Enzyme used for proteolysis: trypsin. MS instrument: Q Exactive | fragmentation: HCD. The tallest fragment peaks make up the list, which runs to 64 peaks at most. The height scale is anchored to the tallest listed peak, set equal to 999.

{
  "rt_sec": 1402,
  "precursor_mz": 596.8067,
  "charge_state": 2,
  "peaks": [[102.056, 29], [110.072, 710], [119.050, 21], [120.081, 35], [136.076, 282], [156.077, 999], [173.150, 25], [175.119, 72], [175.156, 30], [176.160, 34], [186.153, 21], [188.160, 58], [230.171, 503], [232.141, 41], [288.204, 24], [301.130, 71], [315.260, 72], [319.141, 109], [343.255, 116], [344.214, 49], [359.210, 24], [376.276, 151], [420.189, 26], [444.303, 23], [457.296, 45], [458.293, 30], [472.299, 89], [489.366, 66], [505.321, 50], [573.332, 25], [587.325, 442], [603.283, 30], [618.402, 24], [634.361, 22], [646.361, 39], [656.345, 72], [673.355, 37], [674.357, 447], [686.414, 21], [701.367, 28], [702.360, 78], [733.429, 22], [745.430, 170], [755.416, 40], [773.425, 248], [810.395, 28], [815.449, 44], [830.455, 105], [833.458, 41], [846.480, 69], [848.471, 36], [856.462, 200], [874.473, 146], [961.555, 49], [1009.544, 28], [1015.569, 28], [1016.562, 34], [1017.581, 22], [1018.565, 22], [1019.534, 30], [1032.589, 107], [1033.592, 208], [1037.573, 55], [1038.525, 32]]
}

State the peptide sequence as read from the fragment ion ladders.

At charge 2+, a precursor m/z of 596.8067 gives a neutral mass of 1191.599 Da.

The y ions, taken from the C-terminus, build up from water plus a proton (19.018):
y1 156.077: +137.059 = H
y2 319.141: +163.064 = Y
y3 420.189: +101.048 = T
Step from the final y ion to the whole peptide (MH+): 772.42 = an unassigned stretch

Reading from the N-terminal end, the b series starts at a proton (1.007):
b1 343.255: +342.248 = L/I with the terminal +229.16
b2 472.299: +129.044 = E
b3 587.325: +115.026 = D
b4 674.357: +87.032 = S
b5 773.425: +99.068 = V
b6 874.473: +101.048 = T
Gap between the last b ion and the whole peptide (MH+, less water): 300.12 = possibly H + Y, or N + W

With a calculated mass of 1191.597 Da, [TMT6plex]-LEDSVTYH is the matched peptide. The masses do not tell L from I, so that choice is not read from the ladders.

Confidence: firm
Peak annotations: 102.056 = E immonium; 110.072 = H immonium; 136.076 = Y immonium; 156.077 = y1; 230.171 = cleaved tag; 301.130 = y2-H2O; 315.260 = a1; 319.141 = y2; 343.255 = b1; 420.189 = y3; 444.303 = a2; 472.299 = b2; 587.325 = b3; 646.361 = a4; 656.345 = b4-H2O; 674.357 = b4; 745.430 = a5; 755.416 = b5-H2O; 773.425 = b5; 846.480 = a6; 856.462 = b6-H2O; 874.473 = b6; 1019.534 = b7-H2O